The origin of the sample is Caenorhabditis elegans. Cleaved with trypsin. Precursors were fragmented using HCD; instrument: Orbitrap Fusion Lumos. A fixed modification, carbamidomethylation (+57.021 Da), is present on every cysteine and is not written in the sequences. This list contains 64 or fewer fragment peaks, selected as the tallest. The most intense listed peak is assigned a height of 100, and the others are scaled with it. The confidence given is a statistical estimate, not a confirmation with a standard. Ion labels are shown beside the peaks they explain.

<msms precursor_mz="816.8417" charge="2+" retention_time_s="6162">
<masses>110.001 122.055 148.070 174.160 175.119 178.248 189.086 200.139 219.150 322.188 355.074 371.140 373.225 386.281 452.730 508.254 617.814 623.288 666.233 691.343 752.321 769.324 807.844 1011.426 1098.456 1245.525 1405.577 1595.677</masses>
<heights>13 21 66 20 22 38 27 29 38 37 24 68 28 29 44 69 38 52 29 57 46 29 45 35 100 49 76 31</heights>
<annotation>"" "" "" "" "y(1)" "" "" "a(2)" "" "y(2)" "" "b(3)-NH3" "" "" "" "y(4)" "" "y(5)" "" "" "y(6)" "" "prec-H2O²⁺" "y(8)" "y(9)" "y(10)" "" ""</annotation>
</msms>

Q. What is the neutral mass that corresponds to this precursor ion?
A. With 1.00728 as the proton mass, (m/z − 1.00728) × 2 = 1631.669 Da.

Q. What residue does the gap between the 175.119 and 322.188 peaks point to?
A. The separation is 147.069, consistent with phenylalanine (F) at residue mass 147.068.

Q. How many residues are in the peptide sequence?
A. Residues: 13.

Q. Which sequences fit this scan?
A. QVCFSCVEN(deam)GEFR (99%)

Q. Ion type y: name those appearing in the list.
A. y1, y2, y4, y5, y6, y8, y9 and y10.

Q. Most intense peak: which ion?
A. The ion observed at m/z 1098.456 is y(9). It represents the last 9 residues (SCVENGEFR), charge 1+.

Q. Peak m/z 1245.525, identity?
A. At m/z 1245.525 the ion is y(10), which denotes the last 10 residues (FSCVENGEFR), charge 1+.